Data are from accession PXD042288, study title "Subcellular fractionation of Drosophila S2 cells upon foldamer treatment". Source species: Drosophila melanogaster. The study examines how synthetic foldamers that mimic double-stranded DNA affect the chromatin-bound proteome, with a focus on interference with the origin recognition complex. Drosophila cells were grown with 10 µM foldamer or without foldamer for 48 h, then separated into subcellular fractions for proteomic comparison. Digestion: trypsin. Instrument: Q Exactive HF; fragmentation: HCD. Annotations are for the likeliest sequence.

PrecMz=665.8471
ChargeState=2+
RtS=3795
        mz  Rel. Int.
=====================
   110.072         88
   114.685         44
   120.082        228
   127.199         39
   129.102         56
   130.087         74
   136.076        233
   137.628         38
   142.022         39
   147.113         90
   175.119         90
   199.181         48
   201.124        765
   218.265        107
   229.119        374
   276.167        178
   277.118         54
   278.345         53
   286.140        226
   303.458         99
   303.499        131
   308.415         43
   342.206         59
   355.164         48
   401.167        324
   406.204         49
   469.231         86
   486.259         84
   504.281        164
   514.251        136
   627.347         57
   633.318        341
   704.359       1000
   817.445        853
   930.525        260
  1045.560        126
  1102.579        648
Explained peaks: y1 175.12, y2 276.17, y4 504.28, y5 633.32, y6 704.36, y7 817.45, y8 930.53, y9 1045.56, y10 1102.58, b2 229.12, b3 286.14, b4 401.17, b5 514.25, a2 201.12, a5 486.26, internal-DLL 342.21
Peptide candidates:
  DLGDLLAEVETR	very high, 99%
Modified residues: none
Formula: C56H95N15O22
Monoisotopic mass: 1329.6776 Da
Matched intensity: 77%
Stretches of unproven order: D1-L2, V9-E10